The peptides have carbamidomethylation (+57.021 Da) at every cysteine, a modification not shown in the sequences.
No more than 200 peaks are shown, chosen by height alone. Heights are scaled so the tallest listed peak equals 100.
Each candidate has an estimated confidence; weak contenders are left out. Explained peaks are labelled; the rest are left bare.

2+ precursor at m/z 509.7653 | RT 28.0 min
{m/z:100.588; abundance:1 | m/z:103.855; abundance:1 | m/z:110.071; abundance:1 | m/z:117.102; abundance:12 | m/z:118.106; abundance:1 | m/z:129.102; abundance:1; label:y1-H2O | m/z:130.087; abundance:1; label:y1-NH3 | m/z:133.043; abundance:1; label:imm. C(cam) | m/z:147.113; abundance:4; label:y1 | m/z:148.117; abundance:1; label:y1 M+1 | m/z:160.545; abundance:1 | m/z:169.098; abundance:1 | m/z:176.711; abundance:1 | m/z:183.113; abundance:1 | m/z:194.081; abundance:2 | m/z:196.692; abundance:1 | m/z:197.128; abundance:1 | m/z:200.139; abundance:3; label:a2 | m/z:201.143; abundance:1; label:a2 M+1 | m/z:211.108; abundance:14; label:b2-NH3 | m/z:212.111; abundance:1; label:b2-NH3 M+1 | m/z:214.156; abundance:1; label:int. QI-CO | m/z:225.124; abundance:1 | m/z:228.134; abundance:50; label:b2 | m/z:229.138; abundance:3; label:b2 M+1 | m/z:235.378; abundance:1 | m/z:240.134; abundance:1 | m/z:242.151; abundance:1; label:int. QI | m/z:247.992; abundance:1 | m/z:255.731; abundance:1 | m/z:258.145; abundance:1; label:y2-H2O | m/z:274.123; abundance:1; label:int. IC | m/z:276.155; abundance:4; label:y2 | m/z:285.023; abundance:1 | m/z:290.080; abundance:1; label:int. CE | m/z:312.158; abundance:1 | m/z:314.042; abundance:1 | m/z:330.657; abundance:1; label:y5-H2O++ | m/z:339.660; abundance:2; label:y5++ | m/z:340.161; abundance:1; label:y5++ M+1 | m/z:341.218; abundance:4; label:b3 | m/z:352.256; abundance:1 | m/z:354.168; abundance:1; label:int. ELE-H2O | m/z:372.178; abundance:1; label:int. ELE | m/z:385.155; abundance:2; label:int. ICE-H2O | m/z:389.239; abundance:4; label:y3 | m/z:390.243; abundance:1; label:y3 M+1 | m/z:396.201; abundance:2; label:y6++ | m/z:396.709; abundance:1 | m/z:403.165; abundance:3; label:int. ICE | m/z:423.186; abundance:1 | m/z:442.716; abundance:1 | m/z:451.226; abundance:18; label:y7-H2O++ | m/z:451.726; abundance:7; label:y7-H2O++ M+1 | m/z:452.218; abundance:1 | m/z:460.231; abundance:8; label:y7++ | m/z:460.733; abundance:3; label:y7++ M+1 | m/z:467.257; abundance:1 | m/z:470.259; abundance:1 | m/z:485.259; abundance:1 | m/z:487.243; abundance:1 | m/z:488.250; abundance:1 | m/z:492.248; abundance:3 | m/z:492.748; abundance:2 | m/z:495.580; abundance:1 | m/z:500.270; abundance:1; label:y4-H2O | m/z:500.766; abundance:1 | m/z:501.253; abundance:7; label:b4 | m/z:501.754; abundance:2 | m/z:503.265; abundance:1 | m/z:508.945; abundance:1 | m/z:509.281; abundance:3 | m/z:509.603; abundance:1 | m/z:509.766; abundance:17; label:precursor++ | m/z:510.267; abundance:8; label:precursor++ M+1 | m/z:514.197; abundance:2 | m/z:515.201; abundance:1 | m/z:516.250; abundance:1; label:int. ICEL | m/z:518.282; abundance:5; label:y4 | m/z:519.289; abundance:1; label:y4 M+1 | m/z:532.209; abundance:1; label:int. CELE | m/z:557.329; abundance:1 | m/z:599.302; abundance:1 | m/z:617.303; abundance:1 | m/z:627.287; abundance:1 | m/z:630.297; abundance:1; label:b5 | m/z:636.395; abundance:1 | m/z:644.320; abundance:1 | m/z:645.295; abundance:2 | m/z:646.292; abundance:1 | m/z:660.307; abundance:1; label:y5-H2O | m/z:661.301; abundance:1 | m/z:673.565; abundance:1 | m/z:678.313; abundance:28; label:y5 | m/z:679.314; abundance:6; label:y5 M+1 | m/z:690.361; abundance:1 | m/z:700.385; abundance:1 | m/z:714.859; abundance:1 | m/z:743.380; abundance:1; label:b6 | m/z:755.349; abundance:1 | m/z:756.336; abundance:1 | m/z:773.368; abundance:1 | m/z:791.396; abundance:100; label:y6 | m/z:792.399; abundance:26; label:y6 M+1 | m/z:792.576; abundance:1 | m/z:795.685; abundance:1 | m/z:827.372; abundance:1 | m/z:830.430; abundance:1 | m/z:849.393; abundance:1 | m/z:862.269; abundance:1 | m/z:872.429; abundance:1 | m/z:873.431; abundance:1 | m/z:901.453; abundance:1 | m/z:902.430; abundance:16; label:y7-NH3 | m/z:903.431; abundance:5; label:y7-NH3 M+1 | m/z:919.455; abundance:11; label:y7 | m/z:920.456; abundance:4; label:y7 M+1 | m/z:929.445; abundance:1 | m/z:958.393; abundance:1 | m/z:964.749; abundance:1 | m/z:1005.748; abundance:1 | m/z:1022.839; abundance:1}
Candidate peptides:
- VQICELEK | almost certain, 99%
Modifications: only the fixed ones; Calculated mass: 1017.5165 Da; Explained intensity: 88%; Observed mass: 1017.516 Da

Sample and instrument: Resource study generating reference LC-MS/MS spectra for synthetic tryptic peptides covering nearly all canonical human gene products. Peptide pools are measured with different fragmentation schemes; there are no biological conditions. Conditions of this sample: run type: standard. Spectra were acquired by HCD fragmentation. Source: synthetic peptides.